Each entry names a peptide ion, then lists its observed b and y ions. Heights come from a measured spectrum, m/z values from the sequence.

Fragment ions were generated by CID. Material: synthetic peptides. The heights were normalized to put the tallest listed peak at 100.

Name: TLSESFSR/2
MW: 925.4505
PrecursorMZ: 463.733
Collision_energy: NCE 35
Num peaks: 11
215.139 24 b_2
262.151 1 y_2
302.171 2 b_3
356.667 2 y_6(2+)
409.219 3 y_3
413.209 4 y_7(2+)
431.214 3 b_4
496.251 8 y_4
625.294 6 y_5
712.326 100 y_6
825.410 3 y_7

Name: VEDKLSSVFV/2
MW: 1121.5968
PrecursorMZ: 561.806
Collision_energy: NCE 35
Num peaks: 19
229.118 14 b_2
265.155 64 y_2
344.145 4 b_3
364.223 3 y_3
429.732 8 b_8(2+)
451.255 12 y_4
472.240 9 b_4
503.266 73 b_9(2+)
512.271 3 y_9(2+)
538.287 11 y_5
585.324 9 b_5
651.371 4 y_6
672.356 21 b_6
759.388 5 b_7
779.466 3 y_7
858.457 100 b_8
894.493 37 y_8
1005.525 24 b_9
1023.536 2 y_9

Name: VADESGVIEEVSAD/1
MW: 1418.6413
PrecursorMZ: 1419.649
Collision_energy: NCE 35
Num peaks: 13
559.236 2 b_6
658.304 5 b_7
762.352 7 y_7
771.388 12 b_8
861.420 1 y_8
900.431 15 b_9
918.441 2 y_9
1029.474 52 b_10
1128.542 100 b_11
1134.516 1 y_11
1215.574 21 b_12
1249.543 1 y_12
1286.611 57 b_13

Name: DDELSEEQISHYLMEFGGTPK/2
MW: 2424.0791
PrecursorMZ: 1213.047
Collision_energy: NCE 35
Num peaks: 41
360.104 2 b_3
459.256 6 y_5
473.188 3 b_4
560.220 1 b_5
571.781 1 y_10(2+)
606.325 16 y_6
689.262 3 b_6
735.367 15 y_7
740.369 1 y_13(2+)
780.347 2 b_13(2+)
804.398 2 y_14(2+)
818.305 9 b_7
866.408 23 y_8
868.919 14 y_15(2+)
910.388 4 b_15(2+)
933.441 10 y_16(2+)
946.364 9 b_8
976.957 26 y_17(2+)
979.492 29 y_9
983.922 2 b_16(2+)
1033.499 26 y_18(2+)
1059.448 14 b_9
1091.468 4 b_19(2+)
1098.020 70 y_19(2+)
1139.994 2 b_20(2+)
1142.555 42 y_10
1146.480 23 b_10
1155.533 60 y_20(2+)
1279.614 39 y_11
1283.539 14 b_11
1366.646 100 y_12
1446.602 25 b_12
1479.730 32 y_13
1559.686 25 b_13
1607.789 21 y_14
1690.726 22 b_14
1736.831 14 y_15
1819.769 28 b_15
1865.874 4 y_16
1952.906 7 y_17
1966.838 18 b_16

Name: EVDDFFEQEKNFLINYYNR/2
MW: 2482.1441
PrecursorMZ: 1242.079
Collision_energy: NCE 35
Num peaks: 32
452.225 11 y_3
459.172 1 b_4
606.241 3 b_5
615.289 26 y_4
672.857 2 y_10(2+)
729.331 87 y_5
753.309 3 b_6
801.407 4 y_12(2+)
842.416 60 y_6
865.928 7 y_13(2+)
882.352 6 b_7
939.463 12 y_14(2+)
955.500 57 y_7
1010.410 5 b_8
1012.997 74 y_15(2+)
1070.510 44 y_16(2+)
1102.568 60 y_8
1128.024 10 y_17(2+)
1139.453 12 b_9
1177.558 17 y_18(2+)
1216.611 100 y_9
1267.548 4 b_10
1344.706 73 y_10
1381.591 9 b_11
1473.749 45 y_11
1528.659 12 b_12
1601.807 41 y_12
1641.743 9 b_13
1730.850 26 y_13
1754.827 14 b_14
1868.870 5 b_15
1877.918 10 y_14

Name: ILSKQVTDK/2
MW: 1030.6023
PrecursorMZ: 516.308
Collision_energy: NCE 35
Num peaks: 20
147.113 2 y_1
227.175 19 b_2
262.140 3 y_2
314.207 5 b_3
359.708 3 y_6(2+)
363.187 9 y_3
385.742 9 b_7(2+)
403.224 53 y_7(2+)
442.302 3 b_4
443.256 12 b_8(2+)
459.766 62 y_8(2+)
462.256 7 y_4
570.361 3 b_5
590.314 17 y_5
669.429 7 b_6
718.409 10 y_6
770.477 9 b_7
805.441 100 y_7
885.504 17 b_8
918.525 5 y_8

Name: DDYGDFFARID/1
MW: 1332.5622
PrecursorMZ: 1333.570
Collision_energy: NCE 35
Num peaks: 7
768.404 40 y_6
860.310 1 b_7
883.431 1 y_7
1087.448 15 b_9
1103.516 100 y_9
1200.532 17 b_10
1218.543 47 y_10

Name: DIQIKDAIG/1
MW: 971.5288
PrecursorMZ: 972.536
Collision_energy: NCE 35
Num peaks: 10
357.177 18 b_3
470.261 13 b_4
503.282 5 y_5
598.356 5 b_5
616.366 5 y_6
713.383 13 b_6
744.425 4 y_7
784.420 34 b_7
857.509 6 y_8
897.504 100 b_8

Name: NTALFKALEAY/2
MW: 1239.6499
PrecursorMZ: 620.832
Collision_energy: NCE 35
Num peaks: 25
182.081 21 y_1
216.098 51 b_2
253.118 44 y_2
287.135 33 b_3
382.161 38 y_3
400.219 43 b_4
421.226 3 y_7(2+)
430.255 3 b_8(2+)
477.768 3 y_8(2+)
494.777 15 b_9(2+)
495.245 13 y_4
513.287 25 y_9(2+)
530.295 82 b_10(2+)
547.287 52 b_5
563.811 56 y_10(2+)
566.282 18 y_5
675.382 11 b_6
694.377 34 y_6
746.420 13 b_7
841.445 100 y_7
859.504 95 b_8
954.529 61 y_8
988.546 87 b_9
1025.567 44 y_9
1059.583 52 b_10

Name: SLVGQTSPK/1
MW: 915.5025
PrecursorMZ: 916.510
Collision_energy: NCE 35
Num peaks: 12
300.192 5 b_3
331.198 39 y_3
357.213 6 b_4
432.245 38 y_4
485.272 10 b_5
560.304 12 y_5
586.320 10 b_6
617.325 100 y_6
673.352 23 b_7
716.394 71 y_7
770.404 7 b_8
829.478 4 y_8